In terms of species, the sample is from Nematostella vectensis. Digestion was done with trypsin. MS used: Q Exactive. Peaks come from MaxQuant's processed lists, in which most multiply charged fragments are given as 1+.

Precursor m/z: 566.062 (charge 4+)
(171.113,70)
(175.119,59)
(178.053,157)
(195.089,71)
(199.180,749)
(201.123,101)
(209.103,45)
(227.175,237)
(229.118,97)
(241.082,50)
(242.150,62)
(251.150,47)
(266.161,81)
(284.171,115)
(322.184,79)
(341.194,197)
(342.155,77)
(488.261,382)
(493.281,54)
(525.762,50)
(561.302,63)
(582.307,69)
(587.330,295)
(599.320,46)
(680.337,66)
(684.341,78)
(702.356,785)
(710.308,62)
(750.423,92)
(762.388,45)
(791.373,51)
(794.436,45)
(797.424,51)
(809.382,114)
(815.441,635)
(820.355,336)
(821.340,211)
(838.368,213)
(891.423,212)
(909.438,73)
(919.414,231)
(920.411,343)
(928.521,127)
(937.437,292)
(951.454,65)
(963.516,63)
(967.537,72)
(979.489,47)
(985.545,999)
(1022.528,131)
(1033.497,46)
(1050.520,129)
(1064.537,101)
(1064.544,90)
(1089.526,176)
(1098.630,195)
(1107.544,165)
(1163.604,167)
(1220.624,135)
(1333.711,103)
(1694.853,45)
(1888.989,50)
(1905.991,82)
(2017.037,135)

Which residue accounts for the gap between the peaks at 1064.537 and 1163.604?
Observed difference: 99.067. Matching residue: valine (V). Residue mass: 99.068.

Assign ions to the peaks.
171.113 [int. IG], 195.089 [int. GH], 199.180 [a2], 201.123 [int. LS], 227.175 [b2], 229.118 [int. LD], 242.150 [int. LQ], 266.161 [y2-H2O], 284.171 [y2], 341.194 [y3], 342.155 [int. FGH], 488.261 [y4], 493.281 [y9²⁺], 582.307 [b10²⁺], 587.330 [y5], 684.341 [y6-H2O], 702.356 [y6], 797.424 [y7-H2O], 815.441 [y7], 928.521 [y8], 967.537 [y9-H2O], 985.545 [y9], 1064.537 [b9], 1098.630 [y10], 1163.604 [b10], 1333.711 [b12], 1888.989 [y17-H2O], 2017.037 [y18-H2O]

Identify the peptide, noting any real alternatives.
#1 LLQELSHENVIGLLDVFGHK (very high)

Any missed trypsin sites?
The peptide contains none.

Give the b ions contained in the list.
b2, b9, b10 and b12.